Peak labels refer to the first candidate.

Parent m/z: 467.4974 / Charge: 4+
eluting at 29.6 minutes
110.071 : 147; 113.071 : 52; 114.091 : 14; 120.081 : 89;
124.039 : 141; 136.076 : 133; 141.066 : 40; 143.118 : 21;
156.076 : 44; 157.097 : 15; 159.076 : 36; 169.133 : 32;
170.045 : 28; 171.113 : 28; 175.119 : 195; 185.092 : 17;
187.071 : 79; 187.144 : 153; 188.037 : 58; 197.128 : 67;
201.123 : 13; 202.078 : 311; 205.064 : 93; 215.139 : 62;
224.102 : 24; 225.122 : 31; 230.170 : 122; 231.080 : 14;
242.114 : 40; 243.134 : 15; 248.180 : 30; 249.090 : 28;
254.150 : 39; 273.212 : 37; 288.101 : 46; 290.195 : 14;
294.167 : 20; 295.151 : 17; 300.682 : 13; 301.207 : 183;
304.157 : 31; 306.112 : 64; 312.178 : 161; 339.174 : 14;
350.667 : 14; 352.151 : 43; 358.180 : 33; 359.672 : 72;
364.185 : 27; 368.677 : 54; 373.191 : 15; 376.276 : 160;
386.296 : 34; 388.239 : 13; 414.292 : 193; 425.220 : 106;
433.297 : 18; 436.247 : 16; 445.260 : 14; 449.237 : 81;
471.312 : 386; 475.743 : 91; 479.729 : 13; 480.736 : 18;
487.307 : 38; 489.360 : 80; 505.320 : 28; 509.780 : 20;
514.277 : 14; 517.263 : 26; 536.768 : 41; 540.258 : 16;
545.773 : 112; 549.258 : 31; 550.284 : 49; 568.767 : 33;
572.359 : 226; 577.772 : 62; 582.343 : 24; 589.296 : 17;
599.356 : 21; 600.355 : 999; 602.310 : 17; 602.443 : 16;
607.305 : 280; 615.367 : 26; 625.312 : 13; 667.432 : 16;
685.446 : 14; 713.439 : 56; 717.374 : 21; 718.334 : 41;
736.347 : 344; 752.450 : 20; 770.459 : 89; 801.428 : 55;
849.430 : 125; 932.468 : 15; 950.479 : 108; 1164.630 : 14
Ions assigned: 175.119 -> y1 +R, 312.178 -> y2 +H, 449.237 -> y3 +H, 225.122 -> y3^2, 550.284 -> y4 +T, 607.305 -> y5 +G, 304.157 -> y5^2, 736.347 -> y6 +E, 368.677 -> y6^2, 849.430 -> y7 +L, 425.220 -> y7^2, 950.479 -> y8 +T, 475.743 -> y8^2, 549.258 -> y9^2 +M(ox), 577.772 -> y10^2 +G, 301.207 -> b1 +(tmt)-A, 414.292 -> b2 +L, 471.312 -> b3 +G, 600.355 -> b4 +E, 713.439 -> b5 +L, 770.459 -> b6 +G, 294.167 -> y2-H2O, 295.151 -> y2-NH3, 589.296 -> y5-H2O, 718.334 -> y6-H2O, 359.672 -> y6-H2O^2, 932.468 -> y8-H2O, 517.263 -> y9-CH4SO^2, 540.258 -> y9-H2O^2, 545.773 -> y10-CH4SO^2, 568.767 -> y10-H2O^2, 625.312 -> y11-H2O^2, 582.343 -> b4-H2O, 752.450 -> b6-H2O, 273.212 -> a1, 386.296 -> a2, 572.359 -> a4, 685.446 -> a5, 141.066 -> internal GT-H2O, 143.118 -> internal LG-CO, 159.076 -> internal GT, 171.113 -> internal LG, 187.071 -> internal GE, 187.144 -> internal TL-CO, 197.128 -> internal TL-H2O, 205.064 -> internal GM(ox), 215.139 -> internal TL, 231.080 -> internal M(ox)T-H2O, 243.134 -> internal EL, 249.090 -> internal M(ox)T, 288.101 -> internal GM(ox)T-H2O, 306.112 -> internal GM(ox)T, 110.071 -> Imm-H, 230.170 -> cleaved tag
Candidate: (tmt)-ALGELGM(ox)TLEGTHHR
ID confidence: almost certain
Chemical formula: C76[13C]4H132N23[15N]O25S; Mass error: -0.8 ppm; Bond coverage: 14 of 14; Neutral mass: 1865.960 Da

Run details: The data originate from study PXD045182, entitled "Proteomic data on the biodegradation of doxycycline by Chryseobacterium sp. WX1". Species of origin: Chryseobacterium sp. P567. Sample conditions: strain: WX1; material: cells; time: 24 h; medium: doxycycline degradation medium. Proteolysis: trypsin. Note that the data were acquired on Orbitrap Exploris 480 with HCD fragmentation.